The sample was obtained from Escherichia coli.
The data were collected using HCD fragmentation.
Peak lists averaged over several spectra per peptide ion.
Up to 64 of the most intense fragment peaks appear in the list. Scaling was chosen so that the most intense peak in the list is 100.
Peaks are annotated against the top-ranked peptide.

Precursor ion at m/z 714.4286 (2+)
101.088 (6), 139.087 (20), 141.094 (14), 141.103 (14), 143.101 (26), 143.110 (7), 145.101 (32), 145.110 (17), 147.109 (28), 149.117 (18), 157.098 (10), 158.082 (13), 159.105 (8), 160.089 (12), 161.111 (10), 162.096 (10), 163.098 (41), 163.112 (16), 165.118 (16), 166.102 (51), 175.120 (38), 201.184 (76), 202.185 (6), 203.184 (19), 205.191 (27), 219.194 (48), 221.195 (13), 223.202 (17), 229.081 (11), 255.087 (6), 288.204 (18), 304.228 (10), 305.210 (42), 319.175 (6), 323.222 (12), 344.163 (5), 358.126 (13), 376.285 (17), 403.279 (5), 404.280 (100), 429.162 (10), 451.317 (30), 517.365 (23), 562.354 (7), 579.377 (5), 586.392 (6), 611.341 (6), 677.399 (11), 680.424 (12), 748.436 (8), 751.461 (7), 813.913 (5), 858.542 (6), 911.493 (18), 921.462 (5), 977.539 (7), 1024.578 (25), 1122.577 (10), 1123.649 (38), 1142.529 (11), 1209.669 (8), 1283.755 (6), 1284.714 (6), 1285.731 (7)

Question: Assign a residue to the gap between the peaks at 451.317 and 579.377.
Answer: Measured gap 128.060 versus residue mass 128.059: a match to glutamine (Q).

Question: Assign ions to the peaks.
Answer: b1 at 404.280, whole tag at 305.210, y1 at 451.317, y6 at 1024.578, b2 at 517.365, y5 at 911.493, a1 at 376.285, y3 at 680.424, b3 at 677.399, b4 at 748.436, y4 at 751.461, y2-NH3 at 562.354, b6 at 977.539, y2 at 579.377

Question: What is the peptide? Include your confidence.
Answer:
  (+304.21)-VIC(+57.02)ATQK(+304.21) - 99%

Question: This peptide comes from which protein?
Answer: HTH-type transcriptional regulatory protein TyrR (tyrR, P07604), residues 335 to 341.

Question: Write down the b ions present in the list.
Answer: b1, b2, b3, b4 and b6.

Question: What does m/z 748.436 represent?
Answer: At m/z 748.436: b4, corresponding to the first 4 residues (VICA), charge 1+.